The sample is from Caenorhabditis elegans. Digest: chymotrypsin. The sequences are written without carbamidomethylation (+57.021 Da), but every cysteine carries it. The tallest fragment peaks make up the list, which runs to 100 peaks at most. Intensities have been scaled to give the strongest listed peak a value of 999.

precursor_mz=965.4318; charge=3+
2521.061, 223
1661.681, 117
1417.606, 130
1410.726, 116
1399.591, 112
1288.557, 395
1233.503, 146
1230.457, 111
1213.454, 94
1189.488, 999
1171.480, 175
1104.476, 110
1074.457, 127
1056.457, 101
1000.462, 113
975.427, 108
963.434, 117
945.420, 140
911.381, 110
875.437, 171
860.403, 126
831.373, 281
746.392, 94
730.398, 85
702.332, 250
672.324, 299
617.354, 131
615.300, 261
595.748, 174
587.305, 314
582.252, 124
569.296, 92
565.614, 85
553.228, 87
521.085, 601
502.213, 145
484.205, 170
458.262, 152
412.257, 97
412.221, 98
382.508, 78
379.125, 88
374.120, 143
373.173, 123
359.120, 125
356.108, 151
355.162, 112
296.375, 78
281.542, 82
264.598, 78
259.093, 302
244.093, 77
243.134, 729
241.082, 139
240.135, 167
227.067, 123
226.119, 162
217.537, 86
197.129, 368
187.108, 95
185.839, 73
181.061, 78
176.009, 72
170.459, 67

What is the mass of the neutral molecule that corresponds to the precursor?
(m/z − 1.00728) × 3 = 2893.274 Da.

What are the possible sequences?
KTVEEDENEDVEEDSTGIEEKDIEL
Reliability: 99%

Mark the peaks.
internal EE-H2O = 241.082, y2-H2O = 243.134, internal EN = 244.093, internal EE = 259.093, internal EKD-H2O = 355.162, internal EED-H2O = 356.108, internal DEN = 359.120, internal EKD = 373.173, internal EED = 374.120, b4 = 458.262, internal EEKD = 502.213, b5-H2O = 569.296, b5 = 587.305, y5 = 617.354, b6 = 702.332, y6 = 746.392, b7 = 831.373, y7 = 875.437, b8 = 945.420, b9-H2O = 1056.457, b9 = 1074.457, b10-H2O = 1171.480, b10 = 1189.488, b11 = 1288.557, b12-H2O = 1399.591, b12 = 1417.606, b14 = 1661.681, b22 = 2521.061

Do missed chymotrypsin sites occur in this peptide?
Zero missed sites.

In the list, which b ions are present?
b4, b5, b6, b7, b8, b9, b10, b11, b12, b14 and b22.